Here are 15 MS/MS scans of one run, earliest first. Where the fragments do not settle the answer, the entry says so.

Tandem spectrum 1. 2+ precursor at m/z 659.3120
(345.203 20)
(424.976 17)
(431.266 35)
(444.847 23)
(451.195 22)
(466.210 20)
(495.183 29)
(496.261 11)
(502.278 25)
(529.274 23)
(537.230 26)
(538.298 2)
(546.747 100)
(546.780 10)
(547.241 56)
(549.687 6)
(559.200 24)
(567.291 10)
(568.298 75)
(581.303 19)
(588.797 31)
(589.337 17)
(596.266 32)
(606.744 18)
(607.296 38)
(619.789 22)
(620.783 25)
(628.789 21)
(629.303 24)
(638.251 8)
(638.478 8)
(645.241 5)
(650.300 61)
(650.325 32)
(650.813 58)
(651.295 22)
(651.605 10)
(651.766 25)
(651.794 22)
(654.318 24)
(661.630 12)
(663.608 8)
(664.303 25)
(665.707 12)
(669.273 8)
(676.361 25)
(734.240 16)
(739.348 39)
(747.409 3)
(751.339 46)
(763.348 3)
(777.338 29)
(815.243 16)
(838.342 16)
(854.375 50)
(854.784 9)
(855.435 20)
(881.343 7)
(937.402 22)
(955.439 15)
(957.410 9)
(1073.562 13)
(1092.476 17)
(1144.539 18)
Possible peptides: {"KPHTN[Deamidated]GDAPSHR": 0.98}
Molecular formula: C54H84N20O19; Theoretical neutral mass: 1316.6222 Da; Bond coverage: 6 of 11; Source protein: TBC1 domain family member 15 (TBC1D15, Q8TC07); Protein's organism: Homo sapiens; Order taken from the database: K1-P2, G6-D7, P9-R12
Fragment matches: {"y4": 496.26, "y5": 567.29, "y7": 739.35, "y8": 854.38, "y9": 955.44, "y10": 1092.48, "y10(2+)": 546.75, "b7": 751.34, "y6-H2O": 664.30, "y9-H2O": 937.40, "b3-H2O": 345.20, "precursor-H2O(2+)": 650.33, "precursor-NH3(2+)": 650.81, "int PHTN[Deamidated]": 451.20}

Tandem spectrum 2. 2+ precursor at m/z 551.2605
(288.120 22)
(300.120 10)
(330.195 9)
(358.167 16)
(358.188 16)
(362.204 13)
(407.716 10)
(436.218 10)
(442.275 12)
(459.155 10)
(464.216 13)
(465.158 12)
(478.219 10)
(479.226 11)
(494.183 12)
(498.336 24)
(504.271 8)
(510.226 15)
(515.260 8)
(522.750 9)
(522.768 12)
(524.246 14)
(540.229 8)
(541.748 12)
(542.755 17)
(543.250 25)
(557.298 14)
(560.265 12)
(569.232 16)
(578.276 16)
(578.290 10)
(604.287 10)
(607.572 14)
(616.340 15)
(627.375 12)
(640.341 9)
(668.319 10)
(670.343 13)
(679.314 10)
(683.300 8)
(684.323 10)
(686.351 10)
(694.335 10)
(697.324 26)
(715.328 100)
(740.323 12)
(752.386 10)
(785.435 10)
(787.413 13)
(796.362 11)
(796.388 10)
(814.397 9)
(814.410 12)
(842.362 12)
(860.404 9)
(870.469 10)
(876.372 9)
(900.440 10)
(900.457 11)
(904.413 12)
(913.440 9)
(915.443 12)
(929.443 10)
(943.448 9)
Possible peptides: {"GTEVHTDTNK": 0.99}
Molecular formula: C44H72N14O19; Theoretical neutral mass: 1100.5098 Da; Bond coverage: 6 of 9; Source protein: Chloride intracellular channel protein 1 (CLIC1, O00299); Protein's organism: Homo sapiens; Order taken from the database: T6-D7, T8-K10
Fragment matches: {"y3": 362.20, "y5": 578.28, "y6": 715.33, "y6(2+)": 358.17, "y7": 814.41, "y8": 943.45, "y9(2+)": 522.75, "b3": 288.12, "b5": 524.25, "b7": 740.32, "y5-H2O": 560.27, "y6-H2O": 697.32, "y7-H2O": 796.39, "precursor-NH3(2+)": 542.76}

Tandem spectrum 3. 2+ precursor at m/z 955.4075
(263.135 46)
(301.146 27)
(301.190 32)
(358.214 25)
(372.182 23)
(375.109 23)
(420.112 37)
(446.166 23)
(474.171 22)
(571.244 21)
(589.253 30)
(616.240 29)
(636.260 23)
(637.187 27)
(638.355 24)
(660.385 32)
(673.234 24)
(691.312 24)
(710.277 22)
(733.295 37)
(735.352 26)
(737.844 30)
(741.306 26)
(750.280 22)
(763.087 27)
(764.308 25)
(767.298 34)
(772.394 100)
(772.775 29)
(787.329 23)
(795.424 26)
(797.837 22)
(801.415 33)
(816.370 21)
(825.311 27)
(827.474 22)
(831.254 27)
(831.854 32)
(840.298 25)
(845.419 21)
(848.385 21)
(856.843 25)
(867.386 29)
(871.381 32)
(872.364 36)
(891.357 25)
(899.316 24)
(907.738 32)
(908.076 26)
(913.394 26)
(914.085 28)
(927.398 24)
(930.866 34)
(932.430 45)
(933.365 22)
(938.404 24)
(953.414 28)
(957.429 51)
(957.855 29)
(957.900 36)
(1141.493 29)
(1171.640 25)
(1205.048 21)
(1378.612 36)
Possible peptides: {"ISDGC[Carbamidomethyl]TEQSC[Carbamidomethyl]PVMSGGPK": 0.60}
Fragment matches: {"y3": 301.19, "y4": 358.21, "y8": 772.39, "y9": 932.43, "y15(2+)": 797.84, "b8": 891.36, "b6-H2O": 616.24}

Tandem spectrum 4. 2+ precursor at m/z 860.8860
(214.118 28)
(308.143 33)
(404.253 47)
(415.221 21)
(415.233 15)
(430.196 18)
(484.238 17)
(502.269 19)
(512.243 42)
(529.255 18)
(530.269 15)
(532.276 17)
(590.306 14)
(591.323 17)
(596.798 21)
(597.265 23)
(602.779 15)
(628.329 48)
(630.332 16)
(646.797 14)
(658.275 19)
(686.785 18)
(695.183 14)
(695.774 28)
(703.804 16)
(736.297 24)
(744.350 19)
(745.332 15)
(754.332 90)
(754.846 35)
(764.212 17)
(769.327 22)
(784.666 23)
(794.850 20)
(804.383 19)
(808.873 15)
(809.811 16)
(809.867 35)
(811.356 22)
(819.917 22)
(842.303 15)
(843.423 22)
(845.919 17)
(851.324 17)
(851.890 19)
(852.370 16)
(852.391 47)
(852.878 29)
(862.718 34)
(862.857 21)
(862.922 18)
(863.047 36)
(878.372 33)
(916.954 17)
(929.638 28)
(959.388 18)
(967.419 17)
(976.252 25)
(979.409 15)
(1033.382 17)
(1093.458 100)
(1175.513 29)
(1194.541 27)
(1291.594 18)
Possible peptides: {"NVTDVVNTC[Trioxidation]HDAGISK": 0.85}
Molecular formula: C68H113N21O29S; Theoretical neutral mass: 1719.7734 Da; Bond coverage: 9 of 15; Source protein: RNA-splicing ligase RtcB homolog (RTCB, Q9Y3I0); Protein's organism: Homo sapiens; Order taken from the database: N1-V2, C9-H10, D11-A12, G13-K16
Fragment matches: {"y4": 404.25, "y6": 590.31, "y8": 878.37, "y9": 979.41, "y10": 1093.46, "y12": 1291.59, "y13(2+)": 703.80, "y14(2+)": 754.33, "b2": 214.12, "b4": 430.20, "b5": 529.26, "b6": 628.33, "b8": 843.42, "y11-NH3": 1175.51, "y14-H2O(2+)": 745.33, "b5-NH3": 512.24, "precursor-H2O(2+)": 851.89, "precursor-NH3(2+)": 852.39, "int VTDV": 415.22}

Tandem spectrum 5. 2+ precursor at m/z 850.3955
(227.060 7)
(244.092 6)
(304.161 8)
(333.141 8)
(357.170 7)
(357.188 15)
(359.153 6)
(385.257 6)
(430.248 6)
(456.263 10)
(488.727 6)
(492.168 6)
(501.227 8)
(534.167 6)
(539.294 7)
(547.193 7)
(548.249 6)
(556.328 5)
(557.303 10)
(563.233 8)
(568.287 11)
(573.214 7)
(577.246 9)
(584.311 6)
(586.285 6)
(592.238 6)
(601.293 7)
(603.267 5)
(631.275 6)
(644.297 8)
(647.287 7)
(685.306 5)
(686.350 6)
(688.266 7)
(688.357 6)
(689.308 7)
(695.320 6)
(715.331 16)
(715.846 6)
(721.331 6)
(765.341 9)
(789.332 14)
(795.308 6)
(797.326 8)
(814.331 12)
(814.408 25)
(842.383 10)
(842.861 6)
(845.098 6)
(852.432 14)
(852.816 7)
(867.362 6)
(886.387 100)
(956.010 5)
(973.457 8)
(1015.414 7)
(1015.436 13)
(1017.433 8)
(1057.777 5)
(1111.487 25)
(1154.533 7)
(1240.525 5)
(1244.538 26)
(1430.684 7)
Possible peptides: {"VAWVTQEPPDSGEER": 0.99}
Molecular formula: C73H110N20O27; Theoretical neutral mass: 1698.7849 Da; Bond coverage: 9 of 14; Source protein: Serine/threonine-protein phosphatase 6 regulatory subunit 1 (PPP6R1, Q9UPN7); Protein's organism: Homo sapiens; Order taken from the database: V1-A2, P9-D10, S11-E13, E14-R15
Fragment matches: {"y2": 304.16, "y5": 577.25, "y7": 789.33, "y8": 886.39, "y9": 1015.44, "y11": 1244.54, "y13(2+)": 765.34, "b3": 357.19, "b4": 456.26, "b5": 557.30, "b7": 814.41, "y10-H2O(2+)": 563.23, "b5-H2O": 539.29, "int TQE": 359.15}

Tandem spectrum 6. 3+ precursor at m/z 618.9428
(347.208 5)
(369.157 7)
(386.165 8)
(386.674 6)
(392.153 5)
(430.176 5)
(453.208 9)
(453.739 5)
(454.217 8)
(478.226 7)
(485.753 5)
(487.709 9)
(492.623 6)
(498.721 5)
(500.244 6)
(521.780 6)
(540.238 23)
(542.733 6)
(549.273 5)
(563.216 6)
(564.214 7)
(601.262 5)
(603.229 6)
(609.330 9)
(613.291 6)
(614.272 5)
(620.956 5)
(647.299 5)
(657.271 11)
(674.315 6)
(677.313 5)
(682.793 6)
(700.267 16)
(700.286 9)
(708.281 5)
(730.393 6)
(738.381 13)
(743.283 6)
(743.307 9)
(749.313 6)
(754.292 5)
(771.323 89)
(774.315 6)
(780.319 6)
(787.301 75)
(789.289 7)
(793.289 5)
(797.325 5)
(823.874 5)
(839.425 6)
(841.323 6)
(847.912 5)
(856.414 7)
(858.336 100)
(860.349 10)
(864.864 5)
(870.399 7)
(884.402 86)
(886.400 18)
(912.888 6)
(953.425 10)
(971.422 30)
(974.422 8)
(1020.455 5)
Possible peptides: {"AHPMYGNILASC[Carbamidomethyl]SYDR": 0.99}
Molecular formula: C79H119N23O25S2; Theoretical neutral mass: 1853.8189 Da; Bond coverage: 9 of 15; Source protein: Protein SEC13 homolog (SEC13, P55735); Protein's organism: Homo sapiens; Order taken from the database: A1-H2, P3-G6, Y14-R16
Fragment matches: {"y3": 453.21, "y4": 540.24, "y5": 700.27, "y6": 787.30, "y7": 858.34, "y8": 971.42, "y14(2+)": 823.87, "b6": 657.27, "b7": 771.32, "b7(2+)": 386.17, "b8": 884.40, "y7-NH3": 841.32, "b7-NH3": 754.29, "a8": 856.41}

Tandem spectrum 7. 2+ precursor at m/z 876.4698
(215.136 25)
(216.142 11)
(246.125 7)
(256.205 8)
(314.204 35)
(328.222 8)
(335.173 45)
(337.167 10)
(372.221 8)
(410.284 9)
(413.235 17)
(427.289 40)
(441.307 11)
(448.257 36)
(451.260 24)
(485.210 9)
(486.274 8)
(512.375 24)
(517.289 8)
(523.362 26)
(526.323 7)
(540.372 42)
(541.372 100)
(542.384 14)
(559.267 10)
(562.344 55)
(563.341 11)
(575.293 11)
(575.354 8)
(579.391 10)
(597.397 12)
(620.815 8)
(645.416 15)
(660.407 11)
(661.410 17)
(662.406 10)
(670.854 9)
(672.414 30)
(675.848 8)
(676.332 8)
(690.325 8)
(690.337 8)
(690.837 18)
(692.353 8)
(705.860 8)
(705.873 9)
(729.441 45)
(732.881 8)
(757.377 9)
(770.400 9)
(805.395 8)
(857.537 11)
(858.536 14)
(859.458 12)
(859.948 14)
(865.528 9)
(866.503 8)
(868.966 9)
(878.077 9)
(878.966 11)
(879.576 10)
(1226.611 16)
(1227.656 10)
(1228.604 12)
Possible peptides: {"LVEALC[Carbamidomethyl]AEHQIN[Deamidated]LIK": 0.45, "LVEALC[Carbamidomethyl]AEHQ[Deamidated]INLIK": 0.45}
Positional isomers that this scan does not fully resolve.
Source protein: Small ribosomal subunit protein eS12 (RPS12, P25398); Protein's organism: Homo sapiens
Fragment matches (top candidate): {"y6": 729.44, "y7": 866.50, "y10": 1226.61, "y12(2+)": 705.87, "y13(2+)": 770.40, "b4": 413.24, "b5": 526.32, "b7": 757.38, "b12(2+)": 690.34, "a3": 314.20}

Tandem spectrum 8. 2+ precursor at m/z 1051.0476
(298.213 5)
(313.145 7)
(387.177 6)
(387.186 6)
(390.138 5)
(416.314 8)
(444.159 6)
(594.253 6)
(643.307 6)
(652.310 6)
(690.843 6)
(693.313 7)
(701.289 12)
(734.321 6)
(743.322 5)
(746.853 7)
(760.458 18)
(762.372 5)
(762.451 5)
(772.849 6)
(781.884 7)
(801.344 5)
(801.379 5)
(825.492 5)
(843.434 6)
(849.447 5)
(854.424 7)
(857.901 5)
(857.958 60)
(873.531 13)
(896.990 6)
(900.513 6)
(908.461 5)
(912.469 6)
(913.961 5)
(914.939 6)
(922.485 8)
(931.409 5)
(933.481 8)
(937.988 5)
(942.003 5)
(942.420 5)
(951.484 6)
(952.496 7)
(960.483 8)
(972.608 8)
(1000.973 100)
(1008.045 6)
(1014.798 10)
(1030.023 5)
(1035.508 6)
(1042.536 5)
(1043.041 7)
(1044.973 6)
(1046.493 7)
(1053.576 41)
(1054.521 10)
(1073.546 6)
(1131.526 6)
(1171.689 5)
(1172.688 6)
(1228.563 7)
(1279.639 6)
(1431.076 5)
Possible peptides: {"SLGEPGC[Carbamidomethyl]TQAQVLSAATIVAK": 0.90}
Molecular formula: C89H153N25O31S; Theoretical neutral mass: 2100.0885 Da; Bond coverage: 7 of 20; Source protein: Talin-1 (TLN1, Q9Y490); Protein's organism: Homo sapiens; Order taken from the database: S1-G3, P5-C7, T8-Q9, A10-Q11, S14-K21
Fragment matches: {"y8": 760.46, "y9": 873.53, "y10": 972.61, "y12": 1171.69, "y17(2+)": 857.96, "y18(2+)": 922.49, "b4": 387.19, "b7": 701.29, "b12": 1228.56, "y17-NH3(2+)": 849.45, "y18-NH3(2+)": 913.96, "y19-H2O(2+)": 942.00, "precursor-NH3(2+)": 1042.54, "precursor-NH3(2+)+i": 1043.04, "y12+i": 1172.69}

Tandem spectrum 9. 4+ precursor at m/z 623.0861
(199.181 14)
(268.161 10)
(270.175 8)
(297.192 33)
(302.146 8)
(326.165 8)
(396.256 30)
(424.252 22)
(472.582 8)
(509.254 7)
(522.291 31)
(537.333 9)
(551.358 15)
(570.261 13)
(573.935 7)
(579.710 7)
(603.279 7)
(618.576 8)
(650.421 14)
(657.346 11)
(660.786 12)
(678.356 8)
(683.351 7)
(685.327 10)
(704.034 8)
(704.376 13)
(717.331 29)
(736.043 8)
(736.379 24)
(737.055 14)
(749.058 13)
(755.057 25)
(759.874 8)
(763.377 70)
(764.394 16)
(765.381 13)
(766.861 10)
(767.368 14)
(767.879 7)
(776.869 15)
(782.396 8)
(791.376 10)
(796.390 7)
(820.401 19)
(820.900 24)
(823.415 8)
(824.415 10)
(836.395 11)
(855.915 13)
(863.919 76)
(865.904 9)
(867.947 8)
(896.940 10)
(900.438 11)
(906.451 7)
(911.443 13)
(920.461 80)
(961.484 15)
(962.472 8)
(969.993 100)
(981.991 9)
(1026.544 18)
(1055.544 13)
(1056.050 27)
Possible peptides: {"IIGPGIVLSNPDRPC[Carbamidomethyl]HQIDLFK": 0.90}
Molecular formula: C112H181N31O31S; Theoretical neutral mass: 2488.3260 Da; Bond coverage: 10 of 21; Source protein: Glycine amidinotransferase, mitochondrial (GATM, P50440); Protein's organism: Homo sapiens; Order taken from the database: P4-G5, P11-D12, R13-I18, D19-K22
Fragment matches: {"y4": 522.29, "y10(2+)": 657.35, "y12(2+)": 763.38, "y12(3+)": 509.25, "y13(2+)": 820.40, "y14(2+)": 863.92, "y15(2+)": 920.46, "y16(2+)": 969.99, "y17(2+)": 1026.54, "y19(3+)": 736.04, "y20(3+)": 755.06, "b6": 551.36, "b7": 650.42, "y15-H2O(2+)": 911.44, "y16-NH3(2+)": 961.48, "a2": 199.18, "precursor-H2O(4+)": 618.58, "y13(2+)+i": 820.90}

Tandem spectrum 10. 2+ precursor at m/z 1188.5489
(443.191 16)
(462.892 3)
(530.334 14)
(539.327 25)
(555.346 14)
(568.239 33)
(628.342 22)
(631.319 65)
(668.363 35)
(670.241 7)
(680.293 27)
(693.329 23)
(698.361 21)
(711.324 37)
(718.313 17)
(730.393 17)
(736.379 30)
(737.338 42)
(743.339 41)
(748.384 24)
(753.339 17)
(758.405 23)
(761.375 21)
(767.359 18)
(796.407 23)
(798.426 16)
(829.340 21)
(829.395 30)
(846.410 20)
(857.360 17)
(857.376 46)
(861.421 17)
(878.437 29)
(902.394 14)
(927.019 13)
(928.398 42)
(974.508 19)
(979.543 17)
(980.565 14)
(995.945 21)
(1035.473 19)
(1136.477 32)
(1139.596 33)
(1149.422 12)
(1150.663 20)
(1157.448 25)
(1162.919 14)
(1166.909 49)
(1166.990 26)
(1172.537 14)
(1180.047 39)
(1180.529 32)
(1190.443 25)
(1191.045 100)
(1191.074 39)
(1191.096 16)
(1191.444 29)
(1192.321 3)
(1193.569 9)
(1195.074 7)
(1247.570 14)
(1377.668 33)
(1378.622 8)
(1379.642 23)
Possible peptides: {"WVNEAQEAASSDNIMVQYHAL": 0.75}
Fragment matches: {"y5": 631.32, "y6": 730.39, "y7": 861.42, "y8": 974.51, "y12": 1377.67, "b7": 857.38, "b8": 928.40, "b6-NH3": 711.32, "precursor-NH3(2+)": 1180.05}

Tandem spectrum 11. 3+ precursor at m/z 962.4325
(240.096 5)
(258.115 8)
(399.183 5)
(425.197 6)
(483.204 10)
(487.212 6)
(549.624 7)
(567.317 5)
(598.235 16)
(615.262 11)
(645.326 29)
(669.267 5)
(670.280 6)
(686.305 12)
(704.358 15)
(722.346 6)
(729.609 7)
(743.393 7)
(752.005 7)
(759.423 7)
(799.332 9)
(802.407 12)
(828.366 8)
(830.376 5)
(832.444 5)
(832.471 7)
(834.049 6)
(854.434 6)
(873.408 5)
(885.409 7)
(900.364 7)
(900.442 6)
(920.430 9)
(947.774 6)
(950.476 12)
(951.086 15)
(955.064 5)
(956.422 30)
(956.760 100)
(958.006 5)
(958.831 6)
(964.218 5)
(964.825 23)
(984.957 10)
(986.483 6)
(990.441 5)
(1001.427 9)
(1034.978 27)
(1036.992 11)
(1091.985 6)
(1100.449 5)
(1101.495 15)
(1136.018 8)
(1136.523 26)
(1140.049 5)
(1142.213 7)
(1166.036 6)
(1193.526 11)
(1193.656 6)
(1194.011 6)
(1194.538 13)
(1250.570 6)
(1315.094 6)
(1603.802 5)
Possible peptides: {"QEELDAMTQALQEQDSAFGAVHAQMH": 0.90}
Molecular formula: C120H185N35O44S2; Theoretical neutral mass: 2884.2756 Da; Bond coverage: 7 of 25; Source protein: Protein PML (PML, P29590); Protein's organism: Homo sapiens; Order taken from the database: Q1-L4, T8-Q9, A10-L11, Q12-A20, V21-H26
Fragment matches: {"y6": 722.35, "y15(2+)": 828.37, "y17(2+)": 920.43, "y19(2+)": 1034.98, "y21(2+)": 1136.02, "y22(2+)": 1193.53, "b5": 615.26, "b6": 686.31, "y20-NH3(2+)": 1091.99, "b2-H2O": 240.10, "b4-NH3": 483.20, "b5-NH3": 598.24, "b6-NH3": 669.27, "b7-H2O": 799.33, "b8-H2O": 900.36, "b10-NH3": 1100.45, "precursor-H2O(3+)": 956.42, "precursor-NH3(3+)": 956.76}

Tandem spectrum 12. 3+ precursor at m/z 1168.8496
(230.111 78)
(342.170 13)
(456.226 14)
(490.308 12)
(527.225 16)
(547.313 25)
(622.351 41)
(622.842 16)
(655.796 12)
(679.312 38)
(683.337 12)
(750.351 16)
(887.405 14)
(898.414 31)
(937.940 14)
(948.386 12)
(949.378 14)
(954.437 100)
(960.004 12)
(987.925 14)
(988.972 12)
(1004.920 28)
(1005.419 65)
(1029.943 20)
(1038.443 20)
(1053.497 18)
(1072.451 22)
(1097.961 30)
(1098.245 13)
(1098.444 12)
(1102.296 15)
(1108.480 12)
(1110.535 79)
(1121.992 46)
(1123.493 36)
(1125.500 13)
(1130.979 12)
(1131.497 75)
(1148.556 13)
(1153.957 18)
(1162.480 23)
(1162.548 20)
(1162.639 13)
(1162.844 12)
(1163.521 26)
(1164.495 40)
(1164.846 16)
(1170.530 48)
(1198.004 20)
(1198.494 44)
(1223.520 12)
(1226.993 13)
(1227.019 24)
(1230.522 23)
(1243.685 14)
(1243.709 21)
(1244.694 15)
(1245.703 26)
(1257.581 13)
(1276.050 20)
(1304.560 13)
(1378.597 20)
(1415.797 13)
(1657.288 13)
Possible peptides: {"STVDSAEDVHSLDSC[Carbamidomethyl]EYIWEAGVGFAHSPQPN": 0.90}
Molecular formula: C151H218N40O55S; Theoretical neutral mass: 3503.5212 Da; Bond coverage: 11 of 31; Source protein: Protein HID1 (HID1, Q8IV36); Protein's organism: Homo sapiens; Order taken from the database: S1-Y17, H27-Q30, P31-N32
Fragment matches: {"y2": 230.11, "y6": 679.31, "y7": 750.35, "y9": 954.44, "y10": 1053.50, "y11": 1110.54, "b17(2+)": 948.39, "b18(2+)": 1004.92, "b19(2+)": 1097.96, "b20(2+)": 1162.48, "b21(2+)": 1198.00, "b23(2+)": 1276.05, "b24(2+)": 1304.56, "y20-H2O(2+)": 1123.49, "y22-H2O(2+)": 1223.52, "precursor-H2O(3+)": 1162.84, "b18(2+)+i": 1005.42}

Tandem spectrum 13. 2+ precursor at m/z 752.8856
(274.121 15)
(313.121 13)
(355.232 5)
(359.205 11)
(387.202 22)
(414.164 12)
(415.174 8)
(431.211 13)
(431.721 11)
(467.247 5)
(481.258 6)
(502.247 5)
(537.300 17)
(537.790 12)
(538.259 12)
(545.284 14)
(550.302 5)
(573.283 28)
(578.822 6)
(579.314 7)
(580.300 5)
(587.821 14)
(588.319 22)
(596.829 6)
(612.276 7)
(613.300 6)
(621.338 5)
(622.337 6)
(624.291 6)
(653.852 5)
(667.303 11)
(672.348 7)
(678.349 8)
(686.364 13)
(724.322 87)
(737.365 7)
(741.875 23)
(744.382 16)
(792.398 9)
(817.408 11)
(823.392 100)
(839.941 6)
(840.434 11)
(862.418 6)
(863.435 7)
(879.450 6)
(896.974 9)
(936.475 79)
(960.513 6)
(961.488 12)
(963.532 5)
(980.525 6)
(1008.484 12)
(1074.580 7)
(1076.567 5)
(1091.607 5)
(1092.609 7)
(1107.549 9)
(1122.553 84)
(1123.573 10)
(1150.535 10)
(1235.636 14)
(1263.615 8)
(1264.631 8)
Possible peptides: {"QLLNC[Carbamidomethyl]LHVITMY": 0.70}
Fragment matches: {"y2": 313.12, "y3": 414.16, "y9": 1150.54, "y10": 1263.62, "b3": 355.23, "b7": 879.45, "b9": 1091.61, "b10(2+)": 596.83, "b5-NH3": 612.28, "b7-NH3": 862.42, "b7-NH3(2+)": 431.72, "b8-H2O": 960.51, "b8-NH3": 961.49, "b8-NH3(2+)": 481.26, "b9-NH3": 1074.58, "b9-H2O(2+)": 537.30, "b9-NH3(2+)": 537.79, "b10-H2O(2+)": 587.82, "b10-NH3(2+)": 588.32, "precursor-NH3(2+)": 744.38}

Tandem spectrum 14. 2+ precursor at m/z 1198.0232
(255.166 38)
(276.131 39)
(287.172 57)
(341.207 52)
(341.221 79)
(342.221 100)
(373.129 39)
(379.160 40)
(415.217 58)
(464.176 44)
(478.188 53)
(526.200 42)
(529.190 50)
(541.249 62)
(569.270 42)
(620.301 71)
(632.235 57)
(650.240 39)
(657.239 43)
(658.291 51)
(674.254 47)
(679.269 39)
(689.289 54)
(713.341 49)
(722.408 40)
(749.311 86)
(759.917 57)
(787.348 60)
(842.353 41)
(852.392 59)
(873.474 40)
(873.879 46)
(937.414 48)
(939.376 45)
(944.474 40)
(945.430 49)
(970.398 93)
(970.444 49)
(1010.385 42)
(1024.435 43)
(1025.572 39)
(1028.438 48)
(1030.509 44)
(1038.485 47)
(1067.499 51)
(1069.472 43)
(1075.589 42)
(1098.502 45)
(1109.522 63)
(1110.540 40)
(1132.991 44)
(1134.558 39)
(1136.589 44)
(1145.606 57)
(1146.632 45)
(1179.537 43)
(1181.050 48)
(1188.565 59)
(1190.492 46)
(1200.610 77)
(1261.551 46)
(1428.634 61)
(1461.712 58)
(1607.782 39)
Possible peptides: {"MQSSSEVGYDAMAGDFVNMVEK": 0.60}
Fragment matches: {"y5": 620.30, "y9": 1038.49, "y10": 1109.52, "b6": 650.24, "b7": 749.31, "b6-H2O": 632.24}

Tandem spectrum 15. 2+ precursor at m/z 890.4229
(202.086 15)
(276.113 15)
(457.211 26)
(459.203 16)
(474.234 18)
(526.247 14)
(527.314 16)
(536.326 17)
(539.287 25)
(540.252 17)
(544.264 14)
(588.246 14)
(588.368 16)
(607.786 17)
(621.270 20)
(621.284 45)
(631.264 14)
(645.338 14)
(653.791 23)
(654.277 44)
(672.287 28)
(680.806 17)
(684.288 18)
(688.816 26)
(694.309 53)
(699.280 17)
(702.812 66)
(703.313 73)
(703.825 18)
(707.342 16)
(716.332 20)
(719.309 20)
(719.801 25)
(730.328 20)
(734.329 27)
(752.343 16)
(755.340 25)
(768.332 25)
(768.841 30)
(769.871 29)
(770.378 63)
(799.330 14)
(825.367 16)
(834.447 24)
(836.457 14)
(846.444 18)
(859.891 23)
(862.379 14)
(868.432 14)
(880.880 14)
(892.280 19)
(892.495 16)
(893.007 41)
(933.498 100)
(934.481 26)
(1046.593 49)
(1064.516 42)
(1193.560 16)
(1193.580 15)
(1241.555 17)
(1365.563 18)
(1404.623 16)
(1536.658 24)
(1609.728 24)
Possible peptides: {"AVGSGATFSHYYYMIL": 0.45}
Fragment matches: {"y4": 539.29, "y14": 1609.73, "b7": 544.26, "b12": 1241.56, "b12(2+)": 621.28, "b13": 1404.62, "b13(2+)": 702.81, "b14(2+)": 768.33, "b13(2+)+i": 703.31}

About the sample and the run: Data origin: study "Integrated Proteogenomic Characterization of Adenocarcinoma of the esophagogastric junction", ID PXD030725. The sample analysed here came from Homo sapiens. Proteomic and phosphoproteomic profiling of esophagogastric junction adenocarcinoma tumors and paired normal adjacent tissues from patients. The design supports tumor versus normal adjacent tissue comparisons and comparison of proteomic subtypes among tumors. Sample conditions: material: esophagogastric junction tissue. Enzyme used for proteolysis: trypsin. Spectrometer: autoflex.